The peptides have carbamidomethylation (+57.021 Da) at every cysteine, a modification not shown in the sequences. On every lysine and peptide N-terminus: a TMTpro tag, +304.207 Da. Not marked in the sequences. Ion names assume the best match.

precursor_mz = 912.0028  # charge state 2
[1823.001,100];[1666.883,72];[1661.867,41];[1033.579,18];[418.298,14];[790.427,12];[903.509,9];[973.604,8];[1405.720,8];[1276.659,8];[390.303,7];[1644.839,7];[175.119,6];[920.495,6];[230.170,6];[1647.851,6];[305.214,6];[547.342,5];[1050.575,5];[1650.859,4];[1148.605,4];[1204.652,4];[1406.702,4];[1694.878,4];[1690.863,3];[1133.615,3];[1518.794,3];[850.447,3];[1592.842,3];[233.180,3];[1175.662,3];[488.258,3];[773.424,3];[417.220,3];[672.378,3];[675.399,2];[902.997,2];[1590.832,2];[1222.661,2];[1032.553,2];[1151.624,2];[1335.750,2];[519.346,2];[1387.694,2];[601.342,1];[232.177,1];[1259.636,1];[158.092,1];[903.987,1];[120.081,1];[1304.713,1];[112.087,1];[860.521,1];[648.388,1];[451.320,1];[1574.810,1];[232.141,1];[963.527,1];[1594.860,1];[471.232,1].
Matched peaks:
- 175.119: y1 +R
- 232.141: y2 +G
- 417.220: y4 +GQ
- 488.258: y5 +A
- 601.342: y6 +L
- 672.378: y7 +A
- 773.424: y8 +T
- 920.495: y9 +F
- 1033.579: y10 +I
- 1148.605: y11 +D
- 1276.659: y12 +Q
- 418.298: b1 +L
- 547.342: b2 +E
- 675.399: b3 +Q
- 790.427: b4 +D
- 903.509: b5 +I
- 1050.575: b6 +F
- 1151.624: b7 +T
- 1222.661: b8 +A
- 1335.750: b9 +L
- 158.092: y1-NH3
- 471.232: y5-NH3
- 1259.636: y12-NH3
- 1387.694: y13-H2O
- 1133.615: b7-H2O
- 1204.652: b8-H2O
- 390.303: a1
- 519.346: a2
- 902.997: p-H2O++
- 1823.001: p
- 112.087: imm R-NH3
- 120.081: imm F
- 305.214: tag ion
Top hit: LEQDIFTALAGQGR [99%]
Modified residues: only the fixed ones
Elemental formula: C74[13C]7H132N20[15N]2O25
Calculated mass: 1821.9910 Da
Backbone bonds with an ion: 12 of 13
Observed mass: 1821.991 Da
Order taken from the database: G11-Q12

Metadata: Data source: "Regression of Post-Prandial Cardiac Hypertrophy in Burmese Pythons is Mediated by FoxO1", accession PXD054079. Species sampled: Python bivittatus. Conditions of this sample: material: heart ventricle tissue; mixed: pooled feeding timepoints (TMT multiplex). Peptides were produced with trypsin as the protease. Spectra were acquired on Q Exactive HF-X. The software merged each recognised isotope cluster into one peak at charge 1.